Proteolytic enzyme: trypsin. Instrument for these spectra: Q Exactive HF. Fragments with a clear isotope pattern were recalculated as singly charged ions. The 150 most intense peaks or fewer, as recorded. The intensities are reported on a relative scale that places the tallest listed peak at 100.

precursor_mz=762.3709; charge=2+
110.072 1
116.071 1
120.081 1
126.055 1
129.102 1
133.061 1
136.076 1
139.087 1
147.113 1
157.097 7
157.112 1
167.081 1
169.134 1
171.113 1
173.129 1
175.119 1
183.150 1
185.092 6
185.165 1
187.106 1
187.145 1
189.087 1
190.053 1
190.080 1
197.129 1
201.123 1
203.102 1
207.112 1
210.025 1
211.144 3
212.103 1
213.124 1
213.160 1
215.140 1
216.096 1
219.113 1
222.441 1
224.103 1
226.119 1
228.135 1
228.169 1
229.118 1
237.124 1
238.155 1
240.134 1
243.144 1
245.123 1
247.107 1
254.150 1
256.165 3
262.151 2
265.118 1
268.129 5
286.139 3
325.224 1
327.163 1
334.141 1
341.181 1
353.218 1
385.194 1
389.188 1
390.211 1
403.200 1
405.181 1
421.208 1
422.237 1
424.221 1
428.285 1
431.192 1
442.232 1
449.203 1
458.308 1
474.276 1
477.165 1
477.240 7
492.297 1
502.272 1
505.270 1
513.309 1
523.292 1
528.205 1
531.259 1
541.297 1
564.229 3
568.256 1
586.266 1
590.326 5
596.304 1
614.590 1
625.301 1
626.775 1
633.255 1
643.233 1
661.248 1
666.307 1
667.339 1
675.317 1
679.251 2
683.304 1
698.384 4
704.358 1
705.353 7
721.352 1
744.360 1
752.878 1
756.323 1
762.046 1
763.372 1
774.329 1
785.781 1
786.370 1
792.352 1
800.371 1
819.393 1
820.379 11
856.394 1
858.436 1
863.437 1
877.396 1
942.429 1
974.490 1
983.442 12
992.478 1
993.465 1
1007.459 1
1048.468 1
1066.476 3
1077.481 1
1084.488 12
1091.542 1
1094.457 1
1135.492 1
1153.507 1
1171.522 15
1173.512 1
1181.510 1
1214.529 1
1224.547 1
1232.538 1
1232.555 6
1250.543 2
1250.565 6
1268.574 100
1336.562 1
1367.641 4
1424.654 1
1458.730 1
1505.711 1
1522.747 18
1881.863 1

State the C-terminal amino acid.
R, arginine.

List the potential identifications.
- VGVPSTYDDISQSR, 99%

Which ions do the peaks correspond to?
175.119 y_1, 262.151 y_2, 390.211 y_3, 477.240 y_4, 590.326 y_5, 705.353 y_6, 820.379 y_7, 983.442 y_8, 1084.488 y_9, 1171.522 y_10, 586.266 y_10 2+, 1268.574 y_11, 1367.641 y_12, 1424.654 y_13, 157.097 b_2, 256.165 b_3, 353.218 b_4, 541.297 b_6, 704.358 b_7, 819.393 b_8, 245.123 y_2-NH3, 1066.476 y_9-H2O, 1153.507 y_10-H2O, 1250.565 y_11-H2O, 675.317 y_12-H2O 2+, 139.087 b_2-H2O, 238.155 b_3-H2O, 422.237 b_5-H2O, 523.292 b_6-H2O, 129.102 a_2, 228.169 a_3, 325.224 a_4, 167.081 int. PS-H2O, 169.134 int. VP-CO, 173.129 int. IS-CO, 185.092 int. PS, 189.087 int. ST, 197.129 int. VP, 201.123 int. IS, 216.096 int. SQ, 229.118 int. DI, 237.124 int. TY-CO, 247.107 int. TY-H2O, 254.150 int. GVP, 265.118 int. TY, 268.129 int. PST-H2O, 286.139 int. PST, 341.181 int. GVPS, 449.203 int. PSTY, 564.229 int. PSTYD, 136.076 Y immonium

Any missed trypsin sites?
There are none.